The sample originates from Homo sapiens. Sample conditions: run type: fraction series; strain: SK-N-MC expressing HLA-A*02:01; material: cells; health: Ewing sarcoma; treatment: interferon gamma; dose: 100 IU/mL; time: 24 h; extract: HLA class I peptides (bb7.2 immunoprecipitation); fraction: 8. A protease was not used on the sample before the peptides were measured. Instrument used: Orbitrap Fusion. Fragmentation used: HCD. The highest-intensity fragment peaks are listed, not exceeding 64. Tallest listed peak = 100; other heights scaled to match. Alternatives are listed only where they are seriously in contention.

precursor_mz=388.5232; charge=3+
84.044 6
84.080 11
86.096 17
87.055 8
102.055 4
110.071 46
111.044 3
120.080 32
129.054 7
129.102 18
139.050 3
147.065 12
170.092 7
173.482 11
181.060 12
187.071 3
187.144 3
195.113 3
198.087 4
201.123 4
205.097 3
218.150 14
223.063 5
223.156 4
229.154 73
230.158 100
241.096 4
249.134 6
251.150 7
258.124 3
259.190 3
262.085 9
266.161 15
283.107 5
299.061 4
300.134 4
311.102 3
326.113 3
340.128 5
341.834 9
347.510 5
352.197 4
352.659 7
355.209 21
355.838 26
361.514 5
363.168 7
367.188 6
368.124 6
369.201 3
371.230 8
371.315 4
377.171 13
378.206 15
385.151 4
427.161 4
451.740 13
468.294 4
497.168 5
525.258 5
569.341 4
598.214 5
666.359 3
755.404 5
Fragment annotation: 218.150 is y2; 355.209 is y3; 468.294 is y4; 569.341 is y5; 755.404 is y7; 378.206 is y7(2+); 451.740 is y8(2+); 525.258 is y9(2+); 262.085 is b2; 201.123 is y2-NH3; 369.201 is y7-H2O(2+); 198.087 is b2-CH4SO; 87.055 is a1; 367.188 is precursor-CH4SO(3+); 352.197 is int TLH; 84.044 is immonium E-H2O; 84.080 is immonium K-NH3; 86.096 is immonium L/I; 102.055 is immonium E; 110.071 is immonium H; 120.080 is immonium F
Assignment: NM(ox)FGETLHKA
Match probability: 99%
Modified residues: oxidation on M2 | Chemical formula: C50H78N14O16S | Monoisotopic mass: 1162.5441 Da | Precursor error: +3.2 ppm | Explained intensity: 35% | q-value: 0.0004 | Source protein: Neurofibromin (NF1, P21359) | Position in protein: 441-450 | Taxon: Homo sapiens